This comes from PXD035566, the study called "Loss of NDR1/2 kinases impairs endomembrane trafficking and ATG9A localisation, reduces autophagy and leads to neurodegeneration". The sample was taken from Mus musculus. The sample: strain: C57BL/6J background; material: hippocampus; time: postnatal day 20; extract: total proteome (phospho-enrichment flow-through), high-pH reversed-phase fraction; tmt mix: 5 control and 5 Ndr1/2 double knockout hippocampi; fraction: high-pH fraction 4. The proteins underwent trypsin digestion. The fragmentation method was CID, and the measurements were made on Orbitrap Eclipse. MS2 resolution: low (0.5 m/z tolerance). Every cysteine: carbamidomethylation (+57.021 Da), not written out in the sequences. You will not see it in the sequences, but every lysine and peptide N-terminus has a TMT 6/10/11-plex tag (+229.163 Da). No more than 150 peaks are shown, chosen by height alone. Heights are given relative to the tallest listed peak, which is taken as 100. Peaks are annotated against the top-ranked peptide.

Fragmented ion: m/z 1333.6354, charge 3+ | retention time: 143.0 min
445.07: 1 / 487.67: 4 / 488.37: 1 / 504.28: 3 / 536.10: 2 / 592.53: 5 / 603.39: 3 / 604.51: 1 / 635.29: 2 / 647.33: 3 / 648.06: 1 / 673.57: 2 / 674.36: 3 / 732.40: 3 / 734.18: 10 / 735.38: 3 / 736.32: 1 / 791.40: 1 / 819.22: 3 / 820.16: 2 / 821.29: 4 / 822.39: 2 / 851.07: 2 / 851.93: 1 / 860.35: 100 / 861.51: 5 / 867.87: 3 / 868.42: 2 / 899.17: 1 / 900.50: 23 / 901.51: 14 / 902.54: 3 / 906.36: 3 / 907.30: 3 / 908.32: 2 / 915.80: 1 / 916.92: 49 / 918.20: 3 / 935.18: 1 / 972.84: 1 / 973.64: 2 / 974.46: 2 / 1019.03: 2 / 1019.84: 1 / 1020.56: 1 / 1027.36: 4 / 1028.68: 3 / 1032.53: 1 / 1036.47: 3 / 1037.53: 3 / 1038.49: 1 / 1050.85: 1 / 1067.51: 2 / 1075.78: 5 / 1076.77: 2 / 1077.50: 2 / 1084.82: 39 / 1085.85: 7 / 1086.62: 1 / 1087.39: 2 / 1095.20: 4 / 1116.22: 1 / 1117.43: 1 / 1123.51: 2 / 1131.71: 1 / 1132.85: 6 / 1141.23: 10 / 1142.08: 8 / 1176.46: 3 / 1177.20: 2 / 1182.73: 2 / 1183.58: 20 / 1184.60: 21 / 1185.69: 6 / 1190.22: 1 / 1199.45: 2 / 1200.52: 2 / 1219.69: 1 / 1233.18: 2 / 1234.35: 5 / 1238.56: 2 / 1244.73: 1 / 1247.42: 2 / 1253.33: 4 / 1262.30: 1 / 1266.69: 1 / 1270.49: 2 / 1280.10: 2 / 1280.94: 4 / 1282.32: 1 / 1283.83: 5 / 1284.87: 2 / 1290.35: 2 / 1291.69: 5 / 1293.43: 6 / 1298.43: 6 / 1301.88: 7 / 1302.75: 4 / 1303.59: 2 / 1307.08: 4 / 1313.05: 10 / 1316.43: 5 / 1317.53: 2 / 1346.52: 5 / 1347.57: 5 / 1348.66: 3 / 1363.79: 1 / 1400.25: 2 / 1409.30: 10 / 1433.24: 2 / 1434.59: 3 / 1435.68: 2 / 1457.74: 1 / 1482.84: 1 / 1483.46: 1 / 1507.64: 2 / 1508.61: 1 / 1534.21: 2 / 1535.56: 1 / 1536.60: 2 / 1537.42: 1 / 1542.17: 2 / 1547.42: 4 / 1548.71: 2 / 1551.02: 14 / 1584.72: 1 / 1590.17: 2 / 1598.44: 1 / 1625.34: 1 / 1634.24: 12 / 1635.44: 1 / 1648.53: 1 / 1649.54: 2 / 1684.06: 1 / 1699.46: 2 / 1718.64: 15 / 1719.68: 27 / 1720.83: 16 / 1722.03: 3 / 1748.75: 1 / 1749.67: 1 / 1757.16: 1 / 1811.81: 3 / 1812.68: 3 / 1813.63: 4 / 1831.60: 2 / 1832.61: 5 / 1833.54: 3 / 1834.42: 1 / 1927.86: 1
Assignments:
504.28	y2
603.39	y3
732.40	y4
900.50	y6
1718.64	y12
860.35	y12^2+
916.92	y13^2+
1233.18	y18^2+
1283.83	y19^2+
635.29	b3
734.18	b4
821.29	b5
1036.47	b7
1084.82	b16^2+
1141.23	b17^2+
1634.24	b25^2+
1183.58	y8 or b8
604.51	y3 iso1
822.39	b5 iso1
901.51	y6 iso1
Candidates:
#1 EEFVSSQM[Oxidation]YSTNYDQILPDCYPWPAEVQK (0.99)
Monoisotopic mass: 3997.8796 Da | Precursor error: +1.2 ppm | Matched intensity: 44% | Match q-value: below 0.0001 | Source protein: NADP-dependent malic enzyme (Me1, P06801) | Location: 537-565 | Order not fixed by the main ion series: E1-F3, S6-Q7, M8-S10, N12-I16, P18-W23, P24-A25, Q28-K29